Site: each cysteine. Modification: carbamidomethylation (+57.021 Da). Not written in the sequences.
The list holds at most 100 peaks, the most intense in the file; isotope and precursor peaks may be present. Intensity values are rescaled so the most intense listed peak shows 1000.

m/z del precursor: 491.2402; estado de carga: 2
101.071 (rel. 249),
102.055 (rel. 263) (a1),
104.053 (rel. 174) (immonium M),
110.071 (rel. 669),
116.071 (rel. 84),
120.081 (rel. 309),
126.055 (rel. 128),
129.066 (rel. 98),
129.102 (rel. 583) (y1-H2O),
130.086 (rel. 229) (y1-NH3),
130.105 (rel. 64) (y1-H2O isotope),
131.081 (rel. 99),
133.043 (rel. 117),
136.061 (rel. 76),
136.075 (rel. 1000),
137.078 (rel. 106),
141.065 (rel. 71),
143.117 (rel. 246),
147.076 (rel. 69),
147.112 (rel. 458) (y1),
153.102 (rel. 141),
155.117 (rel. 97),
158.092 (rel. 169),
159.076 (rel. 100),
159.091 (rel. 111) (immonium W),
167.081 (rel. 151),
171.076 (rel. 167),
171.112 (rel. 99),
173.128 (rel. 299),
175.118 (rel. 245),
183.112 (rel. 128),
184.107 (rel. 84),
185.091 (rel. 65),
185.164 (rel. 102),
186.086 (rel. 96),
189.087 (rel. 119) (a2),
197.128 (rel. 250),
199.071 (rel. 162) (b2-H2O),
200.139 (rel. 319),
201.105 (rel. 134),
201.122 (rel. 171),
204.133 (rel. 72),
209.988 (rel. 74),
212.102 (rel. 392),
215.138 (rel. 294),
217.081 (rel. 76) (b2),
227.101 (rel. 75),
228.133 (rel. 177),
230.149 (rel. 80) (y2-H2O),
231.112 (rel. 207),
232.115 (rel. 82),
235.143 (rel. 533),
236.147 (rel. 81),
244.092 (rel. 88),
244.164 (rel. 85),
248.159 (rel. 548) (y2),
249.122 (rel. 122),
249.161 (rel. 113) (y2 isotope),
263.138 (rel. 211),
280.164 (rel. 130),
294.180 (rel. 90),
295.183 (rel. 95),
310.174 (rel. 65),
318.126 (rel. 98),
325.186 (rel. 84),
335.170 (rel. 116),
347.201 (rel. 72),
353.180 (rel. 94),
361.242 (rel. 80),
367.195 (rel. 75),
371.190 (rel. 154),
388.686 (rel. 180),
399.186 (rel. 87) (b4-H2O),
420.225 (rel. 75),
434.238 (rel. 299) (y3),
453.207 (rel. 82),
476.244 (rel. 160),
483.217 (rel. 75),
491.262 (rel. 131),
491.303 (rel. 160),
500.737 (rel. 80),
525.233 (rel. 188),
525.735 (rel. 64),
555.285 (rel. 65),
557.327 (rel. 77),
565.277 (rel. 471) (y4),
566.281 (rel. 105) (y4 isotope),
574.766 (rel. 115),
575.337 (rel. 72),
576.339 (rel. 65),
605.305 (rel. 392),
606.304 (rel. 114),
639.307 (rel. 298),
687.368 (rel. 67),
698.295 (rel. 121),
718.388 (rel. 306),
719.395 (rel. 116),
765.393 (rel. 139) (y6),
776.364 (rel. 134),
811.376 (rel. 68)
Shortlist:
* ESSIMWTK (98%)
Mods: none; Calculated monoisotopic mass: 980.4637 Da; Mass error: +2.2 ppm; Matched intensity: 24%; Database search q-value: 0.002; Protein: Dynein intermediate chain 3, ciliary-like (LOC116288714, A0A6P8HFM6); Residues: 394-401; Precursor neutral mass: 980.466 Da; Residues whose order the peaks leave open: E1-S2, S3-I4

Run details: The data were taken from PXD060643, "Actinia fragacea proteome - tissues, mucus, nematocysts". The analysed material came from Actinia fragacea. The sample: extract: SDT buffer protein extract, trypsin digest. Proteolysis was carried out with trypsin. Tandem mass spectra were obtained on Q Exactive HF.